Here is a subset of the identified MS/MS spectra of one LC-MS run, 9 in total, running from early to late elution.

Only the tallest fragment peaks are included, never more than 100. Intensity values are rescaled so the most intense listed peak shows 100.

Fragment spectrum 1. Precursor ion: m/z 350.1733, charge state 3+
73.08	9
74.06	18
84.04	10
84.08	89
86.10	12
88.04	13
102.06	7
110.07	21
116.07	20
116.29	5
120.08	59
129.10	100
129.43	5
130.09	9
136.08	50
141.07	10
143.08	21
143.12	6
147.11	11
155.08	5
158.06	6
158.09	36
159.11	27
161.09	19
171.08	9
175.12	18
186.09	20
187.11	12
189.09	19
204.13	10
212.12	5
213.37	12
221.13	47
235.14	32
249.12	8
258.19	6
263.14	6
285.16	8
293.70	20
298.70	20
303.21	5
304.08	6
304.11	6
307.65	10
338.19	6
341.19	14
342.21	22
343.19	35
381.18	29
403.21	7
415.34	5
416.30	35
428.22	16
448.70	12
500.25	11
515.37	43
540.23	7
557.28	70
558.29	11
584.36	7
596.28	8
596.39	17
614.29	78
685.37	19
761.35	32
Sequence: VSTFGESHGK
Confidence: confident, 99%
Assigned peaks:
- y1++, 74.06
- immonium E-H2O, 84.04
- immonium K-NH3, 84.08
- immonium E, 102.06
- immonium H, 110.07
- immonium F, 120.08
- y1-H2O, 129.10
- y1-NH3, 130.09
- y1, 147.11
- a2, 159.11
- b2, 187.11
- y2, 204.13
- y6++, 307.65
- y3, 341.19
- y7++, 381.18
- y4, 428.22
- y5-NH3, 540.23
- y6-H2O, 596.28
- y6, 614.29
- y7, 761.35

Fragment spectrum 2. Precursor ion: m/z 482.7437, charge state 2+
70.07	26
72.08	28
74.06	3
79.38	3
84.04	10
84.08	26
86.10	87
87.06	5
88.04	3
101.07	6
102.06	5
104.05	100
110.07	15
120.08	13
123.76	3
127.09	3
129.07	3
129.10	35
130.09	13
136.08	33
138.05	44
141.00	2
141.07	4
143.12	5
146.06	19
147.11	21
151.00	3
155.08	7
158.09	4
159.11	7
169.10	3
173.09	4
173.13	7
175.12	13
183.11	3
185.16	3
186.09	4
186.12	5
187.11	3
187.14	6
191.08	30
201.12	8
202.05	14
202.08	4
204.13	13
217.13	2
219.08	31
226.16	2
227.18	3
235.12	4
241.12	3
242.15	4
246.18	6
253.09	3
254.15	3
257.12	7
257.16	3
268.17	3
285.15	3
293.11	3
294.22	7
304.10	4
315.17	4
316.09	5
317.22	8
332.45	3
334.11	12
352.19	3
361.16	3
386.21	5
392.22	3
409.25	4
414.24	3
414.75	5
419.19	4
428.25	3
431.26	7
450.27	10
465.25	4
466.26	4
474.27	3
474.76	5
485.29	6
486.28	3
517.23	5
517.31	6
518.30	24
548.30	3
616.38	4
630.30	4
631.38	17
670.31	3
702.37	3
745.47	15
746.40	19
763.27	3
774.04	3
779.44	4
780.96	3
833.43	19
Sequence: MSDISNIGK
Confidence: confident, 99%
Assigned peaks:
- immonium K-NH3, 84.08
- immonium L/I, 86.10
- immonium N, 87.06
- immonium D, 88.04
- immonium M, 104.05
- y1-H2O, 129.10
- y1-NH3, 130.09
- y1, 147.11
- internal IS-CO, 173.13
- internal IS-H2O, 183.11
- y2-H2O, 186.12
- y2-NH3, 187.11
- a2, 191.08
- internal IS, 201.12
- internal SN, 202.08
- y2, 204.13
- b2, 219.08
- internal NIG, 285.15
- internal ISN, 315.17
- b3-H2O, 316.09
- y3, 317.22
- b3, 334.11
- y4-NH3, 414.24
- internal ISNI, 428.25
- y4, 431.26
- y5, 518.30
- y6, 631.38
- y7, 746.40
- y8, 833.43

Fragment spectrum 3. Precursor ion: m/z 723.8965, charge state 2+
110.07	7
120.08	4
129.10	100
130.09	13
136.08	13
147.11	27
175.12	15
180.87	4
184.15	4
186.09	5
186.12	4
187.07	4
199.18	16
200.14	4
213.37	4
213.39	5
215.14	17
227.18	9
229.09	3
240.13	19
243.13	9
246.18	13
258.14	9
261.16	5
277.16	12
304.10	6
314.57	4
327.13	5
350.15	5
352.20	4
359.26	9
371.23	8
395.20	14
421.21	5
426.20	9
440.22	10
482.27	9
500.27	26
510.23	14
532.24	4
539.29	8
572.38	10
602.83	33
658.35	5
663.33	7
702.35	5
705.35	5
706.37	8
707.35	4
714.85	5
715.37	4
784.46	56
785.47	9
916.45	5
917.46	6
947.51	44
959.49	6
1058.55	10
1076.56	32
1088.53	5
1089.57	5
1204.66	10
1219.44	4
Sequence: LEKEYPDNVLVK
Confidence: confident, 99%
Assigned peaks:
- y1-H2O, 129.10
- y1-NH3, 130.09
- immonium Y, 136.08
- y1, 147.11
- a2, 215.14
- internal EK-H2O, 240.13
- b2, 243.13
- y2, 246.18
- internal EK, 258.14
- internal PDN, 327.13
- y3, 359.26
- b3, 371.23
- internal KEY, 421.21
- internal PDNV, 426.20
- b4-H2O, 482.27
- b4, 500.27
- y5, 572.38
- y10++, 602.83
- y11-H2O++, 658.35
- b5, 663.33
- precursor-NH3++, 715.37
- y7, 784.46
- y8, 947.51
- y9-H2O, 1058.55
- y9, 1076.56
- b9, 1088.53
- y10, 1204.66

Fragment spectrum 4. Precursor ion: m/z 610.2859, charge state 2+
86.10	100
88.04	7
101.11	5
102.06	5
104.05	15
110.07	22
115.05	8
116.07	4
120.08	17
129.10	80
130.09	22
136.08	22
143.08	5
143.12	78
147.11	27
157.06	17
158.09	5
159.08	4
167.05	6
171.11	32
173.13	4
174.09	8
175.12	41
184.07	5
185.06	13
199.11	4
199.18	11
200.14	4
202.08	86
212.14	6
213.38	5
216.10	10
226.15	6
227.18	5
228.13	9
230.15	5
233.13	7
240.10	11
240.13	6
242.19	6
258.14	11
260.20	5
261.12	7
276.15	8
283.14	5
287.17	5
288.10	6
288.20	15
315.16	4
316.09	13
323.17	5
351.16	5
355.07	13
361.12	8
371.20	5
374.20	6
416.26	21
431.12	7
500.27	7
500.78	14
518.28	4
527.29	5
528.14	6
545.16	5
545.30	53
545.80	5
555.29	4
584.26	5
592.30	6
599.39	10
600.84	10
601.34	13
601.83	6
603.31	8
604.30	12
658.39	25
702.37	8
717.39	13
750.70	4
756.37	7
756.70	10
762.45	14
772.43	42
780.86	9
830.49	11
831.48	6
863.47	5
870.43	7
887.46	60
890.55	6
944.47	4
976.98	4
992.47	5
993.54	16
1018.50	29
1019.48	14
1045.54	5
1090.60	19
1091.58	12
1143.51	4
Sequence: SNMDNLEQIR
Confidence: probable, 90%
Assigned peaks:
- immonium L/I, 86.10
- immonium D, 88.04
- immonium E, 102.06
- immonium M, 104.05
- y1-NH3, 158.09
- a2, 174.09
- y1, 175.12
- b2-H2O, 184.07
- b2-NH3, 185.06
- b2, 202.08
- y2, 288.20
- b3-NH3, 316.09
- internal NMD, 361.12
- y3, 416.26
- b4-NH3, 431.12
- y4-H2O, 527.29
- b5-NH3, 545.16
- y4, 545.30
- y5, 658.39
- y6, 772.43
- y7-NH3, 870.43
- y7, 887.46
- y8, 1018.50

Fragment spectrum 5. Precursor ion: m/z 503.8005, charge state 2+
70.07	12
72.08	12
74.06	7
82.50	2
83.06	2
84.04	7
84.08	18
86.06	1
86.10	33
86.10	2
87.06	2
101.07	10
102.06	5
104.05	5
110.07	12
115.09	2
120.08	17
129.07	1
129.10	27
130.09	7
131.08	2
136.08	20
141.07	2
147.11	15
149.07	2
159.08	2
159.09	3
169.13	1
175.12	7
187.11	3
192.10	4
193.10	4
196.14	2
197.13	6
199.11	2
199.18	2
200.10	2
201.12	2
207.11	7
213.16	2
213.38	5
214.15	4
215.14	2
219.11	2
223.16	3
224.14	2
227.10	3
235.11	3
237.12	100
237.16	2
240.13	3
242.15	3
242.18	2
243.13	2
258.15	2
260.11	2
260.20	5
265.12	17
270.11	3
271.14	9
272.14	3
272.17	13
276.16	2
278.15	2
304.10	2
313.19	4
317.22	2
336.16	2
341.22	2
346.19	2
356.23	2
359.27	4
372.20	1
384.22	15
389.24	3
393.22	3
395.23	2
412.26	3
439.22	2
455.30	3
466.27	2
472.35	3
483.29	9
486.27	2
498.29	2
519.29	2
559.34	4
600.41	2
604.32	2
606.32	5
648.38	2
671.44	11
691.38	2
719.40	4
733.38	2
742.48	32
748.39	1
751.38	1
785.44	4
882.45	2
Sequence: TYAAQLVLK
Confidence: probable, 95%
Assigned peaks:
- immonium V, 72.08
- a1, 74.06
- immonium Q-NH3, 84.04
- immonium K-NH3, 84.08
- immonium L/I, 86.10
- immonium Q, 101.07
- y1-H2O, 129.10
- y1-NH3, 130.09
- immonium Y, 136.08
- y1, 147.11
- internal AQ, 200.10
- internal YA-CO, 207.11
- internal LV, 213.16
- internal QL-CO, 214.15
- internal YA, 235.11
- a2, 237.12
- internal QL, 242.15
- y2-H2O, 242.18
- y2, 260.20
- b2, 265.12
- internal AAQ, 271.14
- internal AQL, 313.19
- b3, 336.16
- internal QLV, 341.22
- y3, 359.27
- internal AAQL, 384.22
- internal AQLV, 412.26
- y4, 472.35
- y5, 600.41
- y6, 671.44
- y7, 742.48

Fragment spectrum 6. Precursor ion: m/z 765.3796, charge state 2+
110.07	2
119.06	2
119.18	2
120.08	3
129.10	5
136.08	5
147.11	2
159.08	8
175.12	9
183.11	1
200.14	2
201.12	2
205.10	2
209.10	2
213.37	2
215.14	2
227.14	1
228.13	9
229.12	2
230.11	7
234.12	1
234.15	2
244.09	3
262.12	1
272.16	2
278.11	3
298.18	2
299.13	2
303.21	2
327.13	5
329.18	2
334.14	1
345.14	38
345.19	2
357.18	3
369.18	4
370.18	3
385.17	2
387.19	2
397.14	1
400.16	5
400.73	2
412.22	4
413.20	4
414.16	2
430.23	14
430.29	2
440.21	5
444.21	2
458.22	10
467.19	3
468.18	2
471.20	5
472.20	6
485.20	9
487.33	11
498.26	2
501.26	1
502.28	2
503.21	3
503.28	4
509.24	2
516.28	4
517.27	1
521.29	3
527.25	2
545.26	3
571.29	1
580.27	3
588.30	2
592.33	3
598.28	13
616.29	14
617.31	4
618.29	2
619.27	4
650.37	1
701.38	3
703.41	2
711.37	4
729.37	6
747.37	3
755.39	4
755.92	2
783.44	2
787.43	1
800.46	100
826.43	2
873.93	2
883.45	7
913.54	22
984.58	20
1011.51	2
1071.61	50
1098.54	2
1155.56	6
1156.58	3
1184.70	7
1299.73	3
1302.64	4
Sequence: LNFGSQGAYASSLSK
Confidence: probable, 90%
Assigned peaks:
- immonium F, 120.08
- y1-H2O, 129.10
- immonium Y, 136.08
- y1, 147.11
- a2, 200.14
- b2, 228.13
- y2, 234.15
- y5-H2O, 503.28
- y5, 521.29
- y6, 592.33
- y7, 755.39
- y8, 826.43
- y9, 883.45
- y10, 1011.51
- y11, 1098.54
- y12, 1155.56
- y13, 1302.64

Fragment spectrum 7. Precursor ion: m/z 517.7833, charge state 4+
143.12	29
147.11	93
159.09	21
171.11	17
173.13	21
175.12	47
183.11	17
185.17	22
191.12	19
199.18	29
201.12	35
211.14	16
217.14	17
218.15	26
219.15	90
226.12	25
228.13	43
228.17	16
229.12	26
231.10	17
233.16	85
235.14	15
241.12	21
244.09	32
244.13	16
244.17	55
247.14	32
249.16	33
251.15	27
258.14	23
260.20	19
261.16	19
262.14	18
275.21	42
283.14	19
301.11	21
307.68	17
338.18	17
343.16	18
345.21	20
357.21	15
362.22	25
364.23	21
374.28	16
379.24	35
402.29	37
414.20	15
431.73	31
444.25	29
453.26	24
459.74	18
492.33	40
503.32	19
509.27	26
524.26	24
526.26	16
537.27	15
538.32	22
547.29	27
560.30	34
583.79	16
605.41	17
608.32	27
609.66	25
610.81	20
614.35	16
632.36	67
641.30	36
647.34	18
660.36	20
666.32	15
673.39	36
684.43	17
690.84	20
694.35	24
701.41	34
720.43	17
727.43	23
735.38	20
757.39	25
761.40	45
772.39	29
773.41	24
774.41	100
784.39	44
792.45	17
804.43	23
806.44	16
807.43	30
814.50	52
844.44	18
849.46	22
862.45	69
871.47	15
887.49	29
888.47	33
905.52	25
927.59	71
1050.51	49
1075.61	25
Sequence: KLHIIDQGLGMTEEEVKK
Confidence: confident, 99%
Assigned peaks:
- y1, 147.11
- internal GLG, 228.13
- y2, 275.21
- internal DQG, 301.11
- y5-H2O++, 307.68
- internal EVK, 357.21
- b3-NH3, 362.22
- internal LHI, 364.23
- y3, 374.28
- b3, 379.24
- internal IDQG, 414.20
- y7++, 431.73
- b8++, 453.26
- b4, 492.33
- y4, 503.32
- y14+++, 526.26
- b10++, 538.32
- b5, 605.41
- y11++, 610.81
- y5-H2O, 614.35
- y5, 632.36
- y17+++, 647.34
- y12-NH3++, 666.32
- b6, 720.43
- y6, 761.40
- y7-H2O, 844.44
- y7, 862.45
- b8, 905.52
- y9, 1050.51
- b10, 1075.61

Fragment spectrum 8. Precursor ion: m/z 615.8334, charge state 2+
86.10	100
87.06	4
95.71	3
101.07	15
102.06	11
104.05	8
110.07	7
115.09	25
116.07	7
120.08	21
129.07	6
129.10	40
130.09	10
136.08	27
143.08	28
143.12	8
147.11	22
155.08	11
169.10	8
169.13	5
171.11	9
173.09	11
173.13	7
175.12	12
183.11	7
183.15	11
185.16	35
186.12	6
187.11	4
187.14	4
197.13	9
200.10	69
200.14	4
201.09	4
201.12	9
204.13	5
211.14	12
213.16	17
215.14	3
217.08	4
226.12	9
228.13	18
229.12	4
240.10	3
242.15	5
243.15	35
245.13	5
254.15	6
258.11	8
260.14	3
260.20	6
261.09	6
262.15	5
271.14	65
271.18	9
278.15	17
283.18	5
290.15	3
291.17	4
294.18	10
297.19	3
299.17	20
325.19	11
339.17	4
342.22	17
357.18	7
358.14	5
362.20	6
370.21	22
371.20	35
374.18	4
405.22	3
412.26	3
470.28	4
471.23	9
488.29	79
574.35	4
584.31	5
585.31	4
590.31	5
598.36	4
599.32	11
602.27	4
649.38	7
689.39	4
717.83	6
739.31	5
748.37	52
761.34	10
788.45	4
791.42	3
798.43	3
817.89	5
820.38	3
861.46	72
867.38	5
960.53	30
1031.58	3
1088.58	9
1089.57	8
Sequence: AAGAVIMEPIMK
Confidence: confident, 99%
Assigned peaks:
- immonium L/I, 86.10
- internal AG-CO, 101.07
- immonium E, 102.06
- immonium M, 104.05
- a2, 115.09
- internal AG, 129.07
- y1-H2O, 129.10
- y1-NH3, 130.09
- b2, 143.08
- internal AV-CO, 143.12
- y1, 147.11
- internal AV, 171.11
- internal PI-CO, 183.15
- internal VI-CO, 185.16
- b3, 200.10
- internal PI, 211.14
- internal VI, 213.16
- internal GAV, 228.13
- a4, 243.15
- internal IM, 245.13
- y2-H2O, 260.14
- internal ME, 261.09
- b4, 271.14
- y2, 278.15
- internal AGAV, 299.17
- internal MEP, 358.14
- b5, 370.21
- y4-H2O, 470.28
- internal IMEP, 471.23
- y4, 488.29
- y5-H2O, 599.32
- y6, 748.37
- y7, 861.46
- y8, 960.53
- y10, 1088.58

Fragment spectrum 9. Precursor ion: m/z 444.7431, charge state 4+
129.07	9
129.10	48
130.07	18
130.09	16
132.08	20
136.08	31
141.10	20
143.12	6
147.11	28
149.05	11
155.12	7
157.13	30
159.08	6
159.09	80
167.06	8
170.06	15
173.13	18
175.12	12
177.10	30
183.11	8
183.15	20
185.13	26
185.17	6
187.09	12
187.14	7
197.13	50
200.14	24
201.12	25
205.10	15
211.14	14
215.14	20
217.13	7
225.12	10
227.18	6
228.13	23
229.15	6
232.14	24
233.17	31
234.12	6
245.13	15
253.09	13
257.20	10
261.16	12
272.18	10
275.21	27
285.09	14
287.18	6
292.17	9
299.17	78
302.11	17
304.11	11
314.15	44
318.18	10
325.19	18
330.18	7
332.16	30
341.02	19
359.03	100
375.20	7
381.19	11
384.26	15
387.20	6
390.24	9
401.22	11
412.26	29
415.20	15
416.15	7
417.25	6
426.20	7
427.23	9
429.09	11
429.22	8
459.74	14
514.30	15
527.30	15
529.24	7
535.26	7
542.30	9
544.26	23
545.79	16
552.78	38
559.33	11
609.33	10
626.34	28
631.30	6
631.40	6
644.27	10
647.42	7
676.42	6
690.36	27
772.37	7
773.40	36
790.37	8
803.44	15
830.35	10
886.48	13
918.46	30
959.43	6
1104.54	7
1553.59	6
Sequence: ALNLFLWDIYHDKK
Confidence: confident, 99%
Assigned peaks:
- y1-H2O, 129.10
- y1-NH3, 130.09
- immonium Y, 136.08
- y1, 147.11
- a2, 157.13
- immonium W, 159.09
- b2, 185.13
- y2-H2O, 257.20
- y2, 275.21
- b3, 299.17
- internal NLF, 375.20
- internal HDK, 381.19
- a4, 384.26
- y3, 390.24
- b4, 412.26
- internal LWD, 415.20
- internal YHD, 416.15
- y7++, 459.74
- y4, 527.30
- internal DIYH, 529.24
- b5-NH3, 542.30
- y8-NH3++, 544.26
- y8++, 552.78
- b5, 559.33
- y9++, 609.33
- y5, 690.36
- y6, 803.44
- y7, 918.46
- y8, 1104.54

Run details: Sampled organism(s): Maribacter sp. MAR_2009_72. The sample: strain: MAR_2009_72 (DSM 29384); material: cells; medium: HaHa_100V with 0.3 g/L casamino acids; treatment: galactose; dose: 2 g/L; time: harvest at OD600 0.25. Proteolysis was carried out with trypsin. MS/MS on Q Exactive HF, fragmentation by HCD.